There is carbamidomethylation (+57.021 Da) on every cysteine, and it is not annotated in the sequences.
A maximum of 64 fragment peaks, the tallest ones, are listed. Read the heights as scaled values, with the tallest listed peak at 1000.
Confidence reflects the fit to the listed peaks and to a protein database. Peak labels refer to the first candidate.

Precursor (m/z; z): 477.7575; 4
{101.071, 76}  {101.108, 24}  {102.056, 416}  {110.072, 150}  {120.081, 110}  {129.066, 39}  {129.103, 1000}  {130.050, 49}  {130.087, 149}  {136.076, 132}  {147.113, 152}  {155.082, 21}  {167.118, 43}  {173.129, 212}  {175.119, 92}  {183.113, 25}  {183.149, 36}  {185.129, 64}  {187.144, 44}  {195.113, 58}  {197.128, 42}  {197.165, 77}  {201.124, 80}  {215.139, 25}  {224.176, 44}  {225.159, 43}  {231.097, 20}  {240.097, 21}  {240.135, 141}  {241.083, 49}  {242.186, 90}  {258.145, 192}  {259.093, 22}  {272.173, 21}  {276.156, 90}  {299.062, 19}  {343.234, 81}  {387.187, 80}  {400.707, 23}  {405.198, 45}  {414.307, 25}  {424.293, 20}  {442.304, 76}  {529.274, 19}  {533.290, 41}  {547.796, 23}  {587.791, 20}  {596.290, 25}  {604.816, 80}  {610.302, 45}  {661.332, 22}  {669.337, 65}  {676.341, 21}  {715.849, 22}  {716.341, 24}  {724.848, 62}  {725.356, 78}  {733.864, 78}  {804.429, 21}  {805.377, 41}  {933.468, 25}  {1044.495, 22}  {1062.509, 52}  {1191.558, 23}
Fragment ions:
147.113	y(1) +K
276.156	y(2) +E
405.198	y(3) +E
533.290	y(4) +K
547.796	y(8)++
604.816	y(9)++ +N
669.337	y(10)++ +E
733.864	y(11)++ +E
242.186	b(2) +KL
343.234	b(3) +T
442.304	b(4) +V
129.103	y(1)-H2O
130.087	y(1)-NH3
258.145	y(2)-H2O
387.187	y(3)-H2O
724.848	y(11)-H2O++
224.176	b(2)-H2O
225.159	b(2)-NH3
424.293	b(4)-H2O
101.108	a(1)
414.307	a(4)
102.056	imm E
136.076	imm Y
725.356	y(11)-H2O++ 13C
Hits:
#1 KLTVEENYRLEKEEK | 99%
Modifications: none; From protein: Melanoma inhibitory activity protein 2 (MIA2, Q96PC5); Organism: Homo sapiens; Neutral mass: 1907.001 Da

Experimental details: Sample from Homo sapiens. Conditions of this sample: material: peripheral blood mononuclear cells; treatment: untreated control; extract: cytoplasmic proteins; method: LC-MS/MS, Q Exactive. The protein sample was treated with trypsin for digestion. Precursor fragmentation: HCD.